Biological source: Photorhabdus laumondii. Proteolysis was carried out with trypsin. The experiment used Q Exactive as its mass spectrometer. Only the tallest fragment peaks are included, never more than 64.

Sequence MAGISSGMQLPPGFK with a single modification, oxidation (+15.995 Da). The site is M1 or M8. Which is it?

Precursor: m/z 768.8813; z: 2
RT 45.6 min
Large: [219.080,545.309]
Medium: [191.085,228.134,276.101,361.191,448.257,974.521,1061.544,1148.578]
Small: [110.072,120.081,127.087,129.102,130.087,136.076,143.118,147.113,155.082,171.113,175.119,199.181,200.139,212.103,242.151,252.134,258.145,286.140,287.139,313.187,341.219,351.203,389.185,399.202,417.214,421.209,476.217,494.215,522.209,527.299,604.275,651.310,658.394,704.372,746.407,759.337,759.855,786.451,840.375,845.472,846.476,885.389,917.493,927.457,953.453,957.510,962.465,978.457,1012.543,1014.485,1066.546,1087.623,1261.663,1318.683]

With the modification at M1, the peptide reads M(ox)AGISSGMQLPPGFK. Looking at b2 at 219.080, b3 at 276.101 and y11 at 1148.578, the match is with M1, not with M8.

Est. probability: 0.99
Marked peaks:
120.081 immonium F
129.102 y1-H2O
130.087 y1-NH3
143.118 int. GI-CO
147.113 y1
155.082 b2-CH4SO
171.113 int. GI
191.085 a2
212.103 b3-CH4SO
219.080 b2
242.151 int. QL
252.134 int. PPG
258.145 int. GIS
276.101 b3
351.203 y3
361.191 a4
389.185 b4
399.202 int. PPGF
448.257 y4
476.217 b5
545.309 y5
658.394 y6
786.451 y7
917.493 y8
974.521 y9
1061.544 y10
1148.578 y11
1261.663 y12
1318.683 y13